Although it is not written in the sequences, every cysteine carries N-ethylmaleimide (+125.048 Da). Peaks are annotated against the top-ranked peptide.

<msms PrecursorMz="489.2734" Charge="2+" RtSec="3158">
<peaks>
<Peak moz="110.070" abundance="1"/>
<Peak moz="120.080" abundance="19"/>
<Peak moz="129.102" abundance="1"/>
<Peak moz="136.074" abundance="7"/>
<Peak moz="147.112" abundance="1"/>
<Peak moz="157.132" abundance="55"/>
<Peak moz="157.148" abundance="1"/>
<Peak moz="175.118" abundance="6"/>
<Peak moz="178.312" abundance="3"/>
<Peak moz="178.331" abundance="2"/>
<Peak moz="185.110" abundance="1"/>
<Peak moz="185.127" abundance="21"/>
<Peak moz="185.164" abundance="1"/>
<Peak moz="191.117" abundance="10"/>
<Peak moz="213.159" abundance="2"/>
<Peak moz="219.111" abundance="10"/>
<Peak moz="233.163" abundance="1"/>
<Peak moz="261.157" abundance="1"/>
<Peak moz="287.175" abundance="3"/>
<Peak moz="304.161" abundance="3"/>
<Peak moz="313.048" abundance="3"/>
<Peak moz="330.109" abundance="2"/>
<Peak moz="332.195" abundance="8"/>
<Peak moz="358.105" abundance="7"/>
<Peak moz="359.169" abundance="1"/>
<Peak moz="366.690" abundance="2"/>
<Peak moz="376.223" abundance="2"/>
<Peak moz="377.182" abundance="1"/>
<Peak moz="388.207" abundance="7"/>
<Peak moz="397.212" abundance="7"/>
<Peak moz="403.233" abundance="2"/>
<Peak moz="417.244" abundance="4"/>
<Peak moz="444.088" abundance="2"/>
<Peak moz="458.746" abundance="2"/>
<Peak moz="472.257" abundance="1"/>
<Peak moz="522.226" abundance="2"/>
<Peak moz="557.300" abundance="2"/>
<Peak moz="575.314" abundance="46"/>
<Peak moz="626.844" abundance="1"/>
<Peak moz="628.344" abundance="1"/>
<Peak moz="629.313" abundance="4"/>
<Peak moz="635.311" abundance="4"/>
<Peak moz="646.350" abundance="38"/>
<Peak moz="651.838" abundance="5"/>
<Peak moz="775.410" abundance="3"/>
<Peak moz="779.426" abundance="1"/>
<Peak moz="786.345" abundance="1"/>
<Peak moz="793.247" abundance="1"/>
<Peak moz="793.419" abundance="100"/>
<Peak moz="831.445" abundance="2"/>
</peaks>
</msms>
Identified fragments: 175.12 y(1) +R, 304.16 y(2) +E, 417.24 y(3) +L, 575.31 y(5) +SA, 646.35 y(6) +A, 793.42 y(7) +F, 397.21 y(7)^2, 185.13 b(2) +AI, 332.20 b(3) +F, 403.23 b(4) +A, 557.30 y(5)-18, 628.34 y(6)-18, 775.41 y(7)-18, 388.21 y(7)-18^2, 472.26 b(5)-18, 157.13 a(2), 191.12 internal FA-28, 219.11 internal FA, 233.16 internal IF-28, 261.16 internal IF, 377.18 internal FASA, 120.08 immonium F
Interpretation: AIFASALER
Conf.: very high
Modifications: none
Precursor mass error: -2.0 ppm
Intensity explained: 84%
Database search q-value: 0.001
Precursor neutral mass: 976.532 Da
Order not shown by the fragments: A1-I2, S5-A6

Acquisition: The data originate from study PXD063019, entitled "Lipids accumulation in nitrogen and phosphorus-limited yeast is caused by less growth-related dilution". Species in the dataset: Yarrowia lipolytica and Rhodotorula toruloides. Sample details: strain: IFO0880; material: cells; method: label-free data-dependent acquisition, Orbitrap Fusion Lumos. The protease here was trypsin. The method of fragmentation was HCD.